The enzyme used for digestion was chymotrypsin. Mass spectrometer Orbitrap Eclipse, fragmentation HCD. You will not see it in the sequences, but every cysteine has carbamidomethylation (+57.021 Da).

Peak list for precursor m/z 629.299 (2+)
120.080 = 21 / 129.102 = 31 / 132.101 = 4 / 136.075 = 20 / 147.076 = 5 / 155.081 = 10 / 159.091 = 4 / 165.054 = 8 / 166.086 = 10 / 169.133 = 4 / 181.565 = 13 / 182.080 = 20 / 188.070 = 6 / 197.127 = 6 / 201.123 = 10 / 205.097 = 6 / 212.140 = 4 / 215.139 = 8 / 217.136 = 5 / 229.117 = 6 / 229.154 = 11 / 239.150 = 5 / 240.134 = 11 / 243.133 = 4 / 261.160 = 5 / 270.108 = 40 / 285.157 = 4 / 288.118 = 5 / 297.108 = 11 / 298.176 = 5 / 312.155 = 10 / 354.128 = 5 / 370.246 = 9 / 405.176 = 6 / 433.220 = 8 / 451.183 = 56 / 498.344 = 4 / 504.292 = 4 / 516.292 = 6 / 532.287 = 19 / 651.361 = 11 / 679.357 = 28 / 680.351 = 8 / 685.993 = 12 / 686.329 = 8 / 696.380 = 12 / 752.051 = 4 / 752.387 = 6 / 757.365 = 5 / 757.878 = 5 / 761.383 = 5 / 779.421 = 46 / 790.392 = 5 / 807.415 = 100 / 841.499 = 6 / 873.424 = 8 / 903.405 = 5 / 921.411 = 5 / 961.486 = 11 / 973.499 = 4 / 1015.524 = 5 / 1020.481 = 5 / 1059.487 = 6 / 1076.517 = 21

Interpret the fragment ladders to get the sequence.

Precursor neutral mass is 1256.583 Da (m/z 629.299, charge state 2+).

The y-ion series, read from the C-terminus, with a start of 19.018 (water plus a proton):
y1 182.080: +163.062 = Y
y2 297.108: +115.028 = D
y3 354.128: +57.020 = G
y4 451.183: +97.055 = P
Taking the last y ion from MH+ leaves 806.41 = a gap that this step does not resolve

The b series is read from the N-terminus and starts from a proton (1.007):
b 433.220: +432.213 = a gap that this step does not resolve
b 532.287: +99.067 = V
b 679.357: +147.070 = F
b 807.415: +128.058 = Q
b 961.486: +154.071 = tentatively G + P, order unknown
b 1076.517: +115.031 = D
Step from the final b ion to the whole peptide (MH+ - H2O): 163.06 = Y

The steps fix [gap 432.213]VFQPGDY, where a mass stands for residues that they leave open.

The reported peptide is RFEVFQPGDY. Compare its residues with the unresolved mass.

Gap 432.213 -> RFE (432.212)
Its calculated mass is 1256.583 Da, and the precursor gives 1256.583.

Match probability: 0.99
Peak identities:
  120.080 immonium F
  136.075 immonium Y
  155.081 internal PG
  182.080 y1
  201.123 internal EV-CO
  229.117 internal EV
  270.108 internal PGD
  297.108 y2
  354.128 y3
  433.220 b3
  451.183 y4
  504.292 a4
  532.287 b4
  651.361 a5
  679.357 b5
  779.421 a6
  790.392 b6-NH3
  807.415 b6
  961.486 b8
  1059.487 b9-NH3
  1076.517 b9